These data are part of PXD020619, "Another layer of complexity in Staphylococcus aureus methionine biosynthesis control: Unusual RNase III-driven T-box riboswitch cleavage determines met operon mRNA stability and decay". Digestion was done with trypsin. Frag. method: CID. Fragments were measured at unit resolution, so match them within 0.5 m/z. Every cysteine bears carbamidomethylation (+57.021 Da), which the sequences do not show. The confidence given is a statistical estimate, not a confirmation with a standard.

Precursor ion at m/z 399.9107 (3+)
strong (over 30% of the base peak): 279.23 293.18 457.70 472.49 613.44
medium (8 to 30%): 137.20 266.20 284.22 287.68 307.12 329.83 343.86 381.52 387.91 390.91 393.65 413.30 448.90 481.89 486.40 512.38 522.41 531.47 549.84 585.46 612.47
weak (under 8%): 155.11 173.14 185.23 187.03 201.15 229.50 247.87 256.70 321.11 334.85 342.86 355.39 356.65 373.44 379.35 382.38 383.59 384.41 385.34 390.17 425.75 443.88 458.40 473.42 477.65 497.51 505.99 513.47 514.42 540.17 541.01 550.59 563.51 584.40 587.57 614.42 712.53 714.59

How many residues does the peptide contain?
A total of 10 residues.

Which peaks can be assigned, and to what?
m/z 155.11: y1
m/z 284.22: y2
m/z 413.30: y3
m/z 512.38: y4
m/z 613.44: y5
m/z 307.12: y5^2+
m/z 712.53: y6
m/z 481.89: y8^2+
m/z 549.84: y9^2+
m/z 373.44: b3
m/z 486.40: b4
m/z 585.46: b5
m/z 293.18: b5^2+
m/z 343.86: b6^2+
m/z 457.70: b8^2+
m/z 522.41: b9^2+
m/z 137.20: y1-18
m/z 266.20: y2-18
m/z 448.90: b8-18^2+
m/z 513.47: y4 isotope
m/z 614.42: y5 isotope

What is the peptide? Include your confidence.
VK(+8.01)HLVTVEEK(+8.01), almost certain, 99%

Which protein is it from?
Large ribosomal subunit protein uL30 (rpmD, A6QJ74), residues 50 to 59.